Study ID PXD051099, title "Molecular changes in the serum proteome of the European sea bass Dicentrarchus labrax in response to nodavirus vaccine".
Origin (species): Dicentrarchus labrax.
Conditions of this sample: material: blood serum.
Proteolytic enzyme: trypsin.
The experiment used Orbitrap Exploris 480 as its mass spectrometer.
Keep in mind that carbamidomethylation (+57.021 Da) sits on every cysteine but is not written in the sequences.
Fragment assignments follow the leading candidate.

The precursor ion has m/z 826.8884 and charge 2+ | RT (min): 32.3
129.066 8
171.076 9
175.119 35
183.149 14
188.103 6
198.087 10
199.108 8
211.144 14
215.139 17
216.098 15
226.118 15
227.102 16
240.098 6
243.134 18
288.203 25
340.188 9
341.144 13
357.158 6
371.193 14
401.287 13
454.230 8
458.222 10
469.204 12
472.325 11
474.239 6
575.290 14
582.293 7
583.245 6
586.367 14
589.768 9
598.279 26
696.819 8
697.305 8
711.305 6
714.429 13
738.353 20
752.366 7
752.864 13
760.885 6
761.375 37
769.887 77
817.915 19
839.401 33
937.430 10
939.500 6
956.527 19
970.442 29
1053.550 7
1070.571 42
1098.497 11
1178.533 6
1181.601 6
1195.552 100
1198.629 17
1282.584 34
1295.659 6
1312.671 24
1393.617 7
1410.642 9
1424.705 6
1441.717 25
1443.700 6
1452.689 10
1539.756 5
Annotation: 1195.552 = y(10); 175.119 = y(1); 1282.584 = y(11); 839.401 = y(7); 970.442 = y(8); 598.279 = y(10) 2+; 738.353 = y(6); 243.134 = b(2); 215.139 = a(2); 226.118 = int(PQ); 216.098 = int(QS); 371.193 = b(3); 575.290 = y(5); 1098.497 = y(9); 458.222 = b(4); 198.087 = int(QS-H2O); 589.768 = y(10)-NH3 2+; 1410.642 = y(12); 697.305 = y(12)-NH3 2+; 696.819 = y(12)-H2O 2+; 1393.617 = y(12)-NH3; 1178.533 = y(10)-NH3; 188.103 = int(QS-CO); 357.158 = int(PQM); 474.239 = y(4)
ID: LEQSPQMTYTNANR
Posterior probability: 0.99
Modifications: none
Elemental formula: C68H109N21O25S
Precursor mass error: -0.1 ppm
Bond coverage: 10 of 13
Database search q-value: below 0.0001
From protein: Complement component c3b, tandem duplicate 1 (LOC127354096, A0A8C4GSL5)
Location: 833-846
Organism: Dicentrarchus labrax
Neutral mass: 1651.762 Da